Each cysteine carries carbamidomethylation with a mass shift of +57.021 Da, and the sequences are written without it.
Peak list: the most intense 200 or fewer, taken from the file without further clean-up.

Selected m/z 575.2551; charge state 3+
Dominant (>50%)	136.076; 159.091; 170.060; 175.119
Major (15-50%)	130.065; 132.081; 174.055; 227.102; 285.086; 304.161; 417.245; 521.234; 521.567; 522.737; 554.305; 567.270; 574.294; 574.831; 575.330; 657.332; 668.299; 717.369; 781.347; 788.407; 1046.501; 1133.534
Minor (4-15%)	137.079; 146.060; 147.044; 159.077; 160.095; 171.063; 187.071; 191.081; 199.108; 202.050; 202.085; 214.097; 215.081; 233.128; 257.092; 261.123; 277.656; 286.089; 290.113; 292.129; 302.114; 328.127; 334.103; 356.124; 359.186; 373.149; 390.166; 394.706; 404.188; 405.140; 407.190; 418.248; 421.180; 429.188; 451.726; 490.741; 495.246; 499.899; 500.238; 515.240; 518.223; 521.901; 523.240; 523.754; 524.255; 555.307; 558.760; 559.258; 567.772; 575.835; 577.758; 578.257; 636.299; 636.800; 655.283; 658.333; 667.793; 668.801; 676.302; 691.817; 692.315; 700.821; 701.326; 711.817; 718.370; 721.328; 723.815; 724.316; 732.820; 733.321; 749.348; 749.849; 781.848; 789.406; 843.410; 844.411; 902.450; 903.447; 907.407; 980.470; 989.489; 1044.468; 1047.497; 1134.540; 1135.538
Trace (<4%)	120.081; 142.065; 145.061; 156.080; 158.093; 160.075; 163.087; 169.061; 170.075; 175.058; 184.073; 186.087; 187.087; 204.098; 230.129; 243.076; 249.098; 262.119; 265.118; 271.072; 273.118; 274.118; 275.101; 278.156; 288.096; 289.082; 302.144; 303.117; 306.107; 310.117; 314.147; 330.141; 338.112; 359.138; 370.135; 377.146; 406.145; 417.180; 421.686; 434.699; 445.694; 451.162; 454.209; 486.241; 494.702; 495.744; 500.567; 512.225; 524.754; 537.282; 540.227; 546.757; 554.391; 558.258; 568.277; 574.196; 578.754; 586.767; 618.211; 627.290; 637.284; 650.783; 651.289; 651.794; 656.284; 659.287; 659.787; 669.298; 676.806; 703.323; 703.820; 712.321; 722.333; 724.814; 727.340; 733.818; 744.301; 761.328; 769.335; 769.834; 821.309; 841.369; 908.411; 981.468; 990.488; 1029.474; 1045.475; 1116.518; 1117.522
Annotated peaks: 136.076: immonium Y, 137.079: immonium Y isotope, 145.061: SG internal, 158.093: y1-NH3, 159.077: DA-CO internal, 159.091: immonium W, 160.095: immonium W isotope, 175.119: y1, 186.087: NA internal, 187.071: DA internal, 262.119: AW(diox)-CO internal, 273.118: SNA internal, 274.118: a2, 277.656: y4²⁺, 278.156: y4²⁺ isotope, 288.096: W(diox)S-H2O internal, 290.113: AW(diox) internal, 302.114: b2, 303.117: b2 isotope, 304.161: y2, 306.107: W(diox)S internal, 330.141: GSNA internal, 359.138: AW(diox)S-H2O internal, 359.186: y5²⁺, 373.149: b3, 377.146: AW(diox)S internal, 394.706: y6²⁺, 405.140: DAW(diox) internal, 406.145: DAW(diox) internal isotope, 417.245: y3, 418.248: y3 isotope, 451.726: y7²⁺, 486.241: y8-H2O²⁺, 495.246: y8²⁺, 495.744: y8²⁺ isotope, 515.240: y9-NH3²⁺, 523.754: y9²⁺, 524.255: y9²⁺ isotope, 524.754: y9²⁺ 2nd isotope, 537.282: y4-NH3, 554.305: y4, 555.307: y4 isotope, 558.258: y10-H2O²⁺, 558.760: y10-NH3²⁺, 559.258: y10-NH3²⁺ isotope, 567.270: y10²⁺, 567.772: y10²⁺ isotope, 568.277: y10²⁺ 2nd isotope, 667.793: y11-NH3²⁺, 676.302: y11²⁺, 676.806: y11²⁺ isotope, 711.817: y12²⁺, 712.321: y12²⁺ isotope, 717.369: y5, 718.370: y5 isotope, 769.335: y13²⁺, 769.834: y13²⁺ isotope, 788.407: y6, 789.406: y6 isotope, 902.450: y7, 903.447: y7 isotope, 989.489: y8, 990.488: y8 isotope, 1029.474: y9-NH3, 1046.501: y9, 1047.497: y9 isotope, 1116.518: y10-NH3, 1117.522: y10-NH3 isotope, 1133.534: y10, 1134.540: y10 isotope, 1135.538: y10 2nd isotope
Putative peptide: WDAW(diox)SGSNAYHIER
Probability: 90%
Modifications: dioxidation on W4 | Molecular formula: C76H102N22O25 | Monoisotopic mass: 1722.7386 Da | Precursor error: +2.8 ppm | Bond coverage: 13 of 13 | Protein: Beta-crystallin A3 (CRYBA1, P11843) | Location: 96-109 | Taxon: Bos taurus | Neutral mass: 1722.743 Da

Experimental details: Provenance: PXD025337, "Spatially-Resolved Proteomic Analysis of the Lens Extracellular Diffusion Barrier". The origin of the sample is Bos taurus. Sample details: material: lens cortex (laser capture microdissected). For digestion, trypsin was used. Setup: Q Exactive Plus, HCD.